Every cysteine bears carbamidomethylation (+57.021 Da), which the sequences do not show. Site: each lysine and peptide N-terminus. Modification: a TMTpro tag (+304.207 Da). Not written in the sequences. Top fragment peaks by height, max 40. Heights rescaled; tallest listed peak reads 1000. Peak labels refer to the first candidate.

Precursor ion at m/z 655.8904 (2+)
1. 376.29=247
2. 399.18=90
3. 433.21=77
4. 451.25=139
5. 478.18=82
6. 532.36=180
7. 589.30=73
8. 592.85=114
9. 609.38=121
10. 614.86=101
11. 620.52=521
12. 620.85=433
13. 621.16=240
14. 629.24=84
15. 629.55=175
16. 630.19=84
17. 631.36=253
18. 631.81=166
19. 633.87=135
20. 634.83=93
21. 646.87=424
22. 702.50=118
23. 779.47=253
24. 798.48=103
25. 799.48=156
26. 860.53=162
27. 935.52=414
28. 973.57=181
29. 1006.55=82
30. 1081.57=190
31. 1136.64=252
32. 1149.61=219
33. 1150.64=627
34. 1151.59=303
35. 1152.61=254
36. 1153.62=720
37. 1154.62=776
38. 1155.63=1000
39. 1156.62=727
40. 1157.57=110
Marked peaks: 451.25 y3+ +LYR; 609.38 y5+ +GT; 779.47 y7+ +GL; 935.52 y9+ +GV; 376.29 b1+ +A; 532.36 b3+ +GV; 589.30 b4+ +G; 702.50 b5+ +L; 860.53 b7+ +GT; 973.57 b8+ +L; 1136.64 b9+ +Y; 646.87 parent-H2O++
Leading candidate: AGVGLGTLYR
Match probability: 0.65
Other contenders: AGVGIGTLYR, probability 0.30
The sequence fits with Ile and with Leu.
Measured neutral mass: 1309.766 Da

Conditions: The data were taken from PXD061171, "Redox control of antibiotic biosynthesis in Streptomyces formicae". Sampled organism(s): Streptomyces formicae. Sample details: material: whole-cell biomass; medium: SFM agar; time: 5 days growth. Digestion of the proteins employed trypsin. Acquisition: CID on Orbitrap Eclipse. Fragment masses are of low resolution, good to about 0.5 m/z.